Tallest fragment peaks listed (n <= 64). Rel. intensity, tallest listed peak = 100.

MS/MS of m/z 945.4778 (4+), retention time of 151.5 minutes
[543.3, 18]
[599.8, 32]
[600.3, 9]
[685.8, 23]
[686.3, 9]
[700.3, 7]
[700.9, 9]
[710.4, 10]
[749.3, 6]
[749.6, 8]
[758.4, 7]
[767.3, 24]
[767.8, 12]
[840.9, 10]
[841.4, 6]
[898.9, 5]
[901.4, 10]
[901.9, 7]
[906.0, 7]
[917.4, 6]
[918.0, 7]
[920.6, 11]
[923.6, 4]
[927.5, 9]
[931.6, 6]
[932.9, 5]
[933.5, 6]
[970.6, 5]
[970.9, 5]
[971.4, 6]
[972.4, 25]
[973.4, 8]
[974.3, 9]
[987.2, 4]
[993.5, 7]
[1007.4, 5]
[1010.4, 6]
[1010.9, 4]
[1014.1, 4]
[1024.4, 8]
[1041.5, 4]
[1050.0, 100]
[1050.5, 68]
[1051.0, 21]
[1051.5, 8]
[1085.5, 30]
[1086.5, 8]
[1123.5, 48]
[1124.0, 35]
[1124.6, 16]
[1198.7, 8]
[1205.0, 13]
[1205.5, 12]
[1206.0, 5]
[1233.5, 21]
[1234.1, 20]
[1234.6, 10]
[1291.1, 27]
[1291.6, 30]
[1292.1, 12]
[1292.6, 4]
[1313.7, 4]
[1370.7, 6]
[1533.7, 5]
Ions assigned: b6^2+ = 543.3, b7^2+ = 599.8, b3 = 710.4, y23^3+ = 898.9, y15^2+ = 901.4, b5 = 972.4, b5 isotope = 973.4, y18^2+ = 1050.0, b6 = 1085.5, b6 isotope = 1086.5, y19^2+ = 1123.5, b7 = 1198.7, y20^2+ = 1205.0, y21^2+ = 1233.5, y22^2+ = 1291.6, b8 = 1313.7, b9 = 1370.7, b10 = 1533.7
Plausible peptides:
#1 (+304.21)-LYEFDLIDGYFPTVNYTTM(+15.99)IHTPENPVIR (probable)
Modifications: a TMTpro tag on the N-terminus and oxidation on M19; Formula: C169[13C]7H261N37[15N]2O51S; Error: -2.7 ppm; Share of listed intensity explained: 43%; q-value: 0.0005; From protein: Lanosterol 14-alpha demethylase (CYP51A1, Q16850); Protein positions: 475-503; Protein's organism: Homo sapiens; Neutral mass: 3777.882 Da

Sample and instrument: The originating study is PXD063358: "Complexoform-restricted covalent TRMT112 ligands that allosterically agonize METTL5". Organism(s): Homo sapiens. Experimental condition: strain: Ramos; material: cells; extract: streptavidin enrichment of probe-labelled proteins (protein-directed ABPP); method: TMT multiplex, MS3, Orbitrap; multiplexed conditions: DMSO or competitors FWG-1A, FWG-1B, FWG-2A, FWG-2B (50 µM, 3 h) followed by alkyne probes FWG-3A, FWG-3B, FWG-4A, FWG-4B (10 µM, 1 h); fraction: 08. Digestion enzyme: trypsin. Fragmentation: CID. Fragment m/z values are accurate only to about 0.5.